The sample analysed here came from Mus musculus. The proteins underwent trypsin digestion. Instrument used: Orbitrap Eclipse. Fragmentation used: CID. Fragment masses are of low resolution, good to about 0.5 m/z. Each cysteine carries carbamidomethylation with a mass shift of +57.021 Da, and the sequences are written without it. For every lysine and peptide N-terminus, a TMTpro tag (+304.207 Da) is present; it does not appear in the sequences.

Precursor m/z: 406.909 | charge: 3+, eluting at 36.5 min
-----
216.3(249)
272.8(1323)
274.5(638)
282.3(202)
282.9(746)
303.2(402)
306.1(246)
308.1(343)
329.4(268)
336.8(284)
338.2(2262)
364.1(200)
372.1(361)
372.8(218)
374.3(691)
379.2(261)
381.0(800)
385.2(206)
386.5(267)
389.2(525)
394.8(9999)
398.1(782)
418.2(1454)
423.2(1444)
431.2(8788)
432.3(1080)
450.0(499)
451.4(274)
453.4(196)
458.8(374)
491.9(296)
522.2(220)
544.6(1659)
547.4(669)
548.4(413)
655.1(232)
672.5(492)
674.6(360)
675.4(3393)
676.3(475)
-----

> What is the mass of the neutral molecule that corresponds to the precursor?
1217.705 Da, calculated as (m/z − 1.00728) × 3.

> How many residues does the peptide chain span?
Residue count: 8.

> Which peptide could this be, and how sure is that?
LEQLGAQR (99%)

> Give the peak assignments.
y4^2 216.3, y5^2 272.8, y2 303.2, y6^2 336.8, b3^2 338.2, y3 374.3, b4^2 394.8, b1 418.2, b5^2 423.2, y4 431.2, y4 isotope 432.3, y5 544.6, b2 547.4, y6 672.5, b3 675.4, b3 isotope 676.3

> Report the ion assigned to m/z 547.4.
The peak at m/z 547.4 is b2: the first 2 residues (LE), charge 1+.

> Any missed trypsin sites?
Missed cleavages: none.

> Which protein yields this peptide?
NADPH--cytochrome P450 reductase (Por, P37040), residues 192 to 199.